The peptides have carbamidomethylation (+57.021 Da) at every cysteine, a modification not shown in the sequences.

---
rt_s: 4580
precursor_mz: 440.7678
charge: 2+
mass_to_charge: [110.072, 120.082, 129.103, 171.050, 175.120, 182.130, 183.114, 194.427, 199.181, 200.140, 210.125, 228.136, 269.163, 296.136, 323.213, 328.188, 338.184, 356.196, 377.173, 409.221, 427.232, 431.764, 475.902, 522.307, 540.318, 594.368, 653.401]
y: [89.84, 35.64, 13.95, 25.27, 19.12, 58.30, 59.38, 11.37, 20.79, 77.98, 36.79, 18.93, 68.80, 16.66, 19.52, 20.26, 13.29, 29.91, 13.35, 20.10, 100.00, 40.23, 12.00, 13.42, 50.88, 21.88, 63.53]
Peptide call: QVLIASHL (confidence 99%)
Intensity explained: 70%
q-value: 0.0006
Protein: Acetyl-CoA carboxylase 1 (ACACA, Q13085)
Protein positions: 1083-1090
Protein's organism: Homo sapiens
Observed mass: 879.521 Da
Order taken from the database: Q1-V2, H7-L8
Peak identities: imm H 110.072 | a2 200.140 | b2-H2O 210.125 | b2 228.136 | y2 269.163 | int. ASH 296.136 | b3-H2O 323.213 | y3-H2O 338.184 | y3 356.196 | y4-H2O 409.221 | y4 427.232 | p-H2O 2+ 431.764 | y5-H2O 522.307 | y5 540.318 | b6-H2O 594.368 | y6 653.401

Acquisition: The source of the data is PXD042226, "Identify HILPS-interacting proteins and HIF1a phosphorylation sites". Species: Homo sapiens. Experimental condition: material: RNA pull-down eluate; treatment: bait: biotinylated antisense HILPS RNA (control). Enzyme: trypsin. The spectra come from Q Exactive, and fragmentation was by HCD.